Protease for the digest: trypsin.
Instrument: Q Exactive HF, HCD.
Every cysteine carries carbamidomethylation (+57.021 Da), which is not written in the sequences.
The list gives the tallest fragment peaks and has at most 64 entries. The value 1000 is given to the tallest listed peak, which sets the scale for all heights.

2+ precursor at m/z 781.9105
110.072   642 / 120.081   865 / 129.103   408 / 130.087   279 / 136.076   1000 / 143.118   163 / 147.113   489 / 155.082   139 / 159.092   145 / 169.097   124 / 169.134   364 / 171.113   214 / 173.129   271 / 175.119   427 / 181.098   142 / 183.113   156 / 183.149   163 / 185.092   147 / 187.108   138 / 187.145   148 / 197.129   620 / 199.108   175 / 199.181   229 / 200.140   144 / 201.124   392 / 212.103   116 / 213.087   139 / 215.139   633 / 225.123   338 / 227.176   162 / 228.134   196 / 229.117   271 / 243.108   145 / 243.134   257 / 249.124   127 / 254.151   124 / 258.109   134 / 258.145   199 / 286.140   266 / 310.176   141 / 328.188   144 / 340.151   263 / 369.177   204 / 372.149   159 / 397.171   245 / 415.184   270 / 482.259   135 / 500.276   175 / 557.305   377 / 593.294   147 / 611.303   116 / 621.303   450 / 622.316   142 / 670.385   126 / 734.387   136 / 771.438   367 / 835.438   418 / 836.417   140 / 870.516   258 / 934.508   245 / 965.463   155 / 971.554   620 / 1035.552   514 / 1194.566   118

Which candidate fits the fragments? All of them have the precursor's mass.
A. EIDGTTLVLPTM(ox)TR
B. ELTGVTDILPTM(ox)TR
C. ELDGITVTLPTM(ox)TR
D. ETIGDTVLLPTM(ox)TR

Best fit: C
Matching the b and y ions to the spectrum gives 5 for A, 5 for B, 8 for C and 3 for D.

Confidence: secure
Fragment matches:
y1+: 175.119
a2+: 215.139
b2-H2O+: 225.123
b2+: 243.134
internal LDG: 286.140
b3-H2O+: 340.151
b4-H2O+: 397.171
b4+: 415.184
y5-CH4SO+: 557.305
b6-H2O+: 611.303
y5+: 621.303
y6-CH4SO+: 670.385
y6+: 734.387
y7-CH4SO+: 771.438
y7+: 835.438
y8+: 934.508
y9-CH4SO+: 971.554
y9+: 1035.552